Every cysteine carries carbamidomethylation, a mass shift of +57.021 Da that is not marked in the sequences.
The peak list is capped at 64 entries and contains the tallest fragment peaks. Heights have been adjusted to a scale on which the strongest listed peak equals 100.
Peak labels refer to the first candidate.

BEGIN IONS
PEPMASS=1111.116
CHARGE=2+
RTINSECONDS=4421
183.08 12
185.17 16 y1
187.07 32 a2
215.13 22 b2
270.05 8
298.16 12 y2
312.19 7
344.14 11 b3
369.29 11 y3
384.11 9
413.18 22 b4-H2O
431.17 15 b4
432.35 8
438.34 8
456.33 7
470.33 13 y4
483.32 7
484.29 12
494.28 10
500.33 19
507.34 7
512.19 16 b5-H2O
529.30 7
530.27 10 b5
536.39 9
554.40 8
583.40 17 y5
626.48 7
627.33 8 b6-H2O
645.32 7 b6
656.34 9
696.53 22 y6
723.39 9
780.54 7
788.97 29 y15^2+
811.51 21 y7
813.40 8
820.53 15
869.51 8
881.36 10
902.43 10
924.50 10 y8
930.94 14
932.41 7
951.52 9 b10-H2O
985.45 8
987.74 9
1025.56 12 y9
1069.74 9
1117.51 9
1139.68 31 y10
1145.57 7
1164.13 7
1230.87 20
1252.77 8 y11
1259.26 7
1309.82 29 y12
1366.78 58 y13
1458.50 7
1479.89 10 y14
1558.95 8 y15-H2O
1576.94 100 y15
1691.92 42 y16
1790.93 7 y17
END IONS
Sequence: TLESVDPLGGLNTIDILTAIR[+10.0083] [0.99]
Modified residues: a heavy SILAC label on R21 | Calculated mass: 2220.2241 Da | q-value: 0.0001 | Source protein: Dynamin-1-like protein (DNM1L, O00429) | Position in protein: 377-397 | Observed mass: 2220.217 Da

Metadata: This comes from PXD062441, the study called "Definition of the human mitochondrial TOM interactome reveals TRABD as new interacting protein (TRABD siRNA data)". The sample comes from Homo sapiens. Recorded for this sample: strain: HEK293 Flp-In T-REx; material: whole cell lysate; medium: SILAC DMEM high glucose with 10% dialyzed FBS; time: 72 h after siRNA transfection; silac mix: TRABD siRNA versus non-targeting siRNA. The protein sample was treated with trypsin for digestion. Acquired on Orbitrap Ascend with HCD. Fragment masses are of low resolution, good to about 0.5 m/z.